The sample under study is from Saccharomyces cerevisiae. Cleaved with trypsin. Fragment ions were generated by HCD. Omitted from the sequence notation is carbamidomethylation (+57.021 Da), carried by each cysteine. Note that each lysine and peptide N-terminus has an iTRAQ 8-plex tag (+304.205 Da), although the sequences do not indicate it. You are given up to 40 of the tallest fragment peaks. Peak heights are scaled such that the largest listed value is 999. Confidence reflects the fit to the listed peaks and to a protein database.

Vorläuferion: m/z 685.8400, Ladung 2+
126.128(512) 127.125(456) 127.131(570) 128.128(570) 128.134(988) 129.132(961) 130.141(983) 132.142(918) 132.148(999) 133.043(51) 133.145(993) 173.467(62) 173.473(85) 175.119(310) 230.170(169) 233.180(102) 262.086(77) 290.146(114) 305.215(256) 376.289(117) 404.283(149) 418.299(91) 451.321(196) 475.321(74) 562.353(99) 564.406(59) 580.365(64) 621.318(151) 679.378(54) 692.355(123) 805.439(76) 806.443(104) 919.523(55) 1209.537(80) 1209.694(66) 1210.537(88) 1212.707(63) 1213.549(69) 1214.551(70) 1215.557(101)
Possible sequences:
* LTCLCEDR	high
Elemental formula: C48[13C]7H95N16[15N]O19S2
Mass error: +1.3 ppm
Share of listed intensity explained: 8%
Backbone bonds with an ion: 4 of 7
Protein's organism: Saccharomyces cerevisiae
Residues the ladder does not order: T2-C3, L4-E6
Peak assignments: imm C(cam) (133.043), y1+ (175.119), y2+ (290.146), cleaved tag (305.215), b1+ (418.299), b3+ (679.378)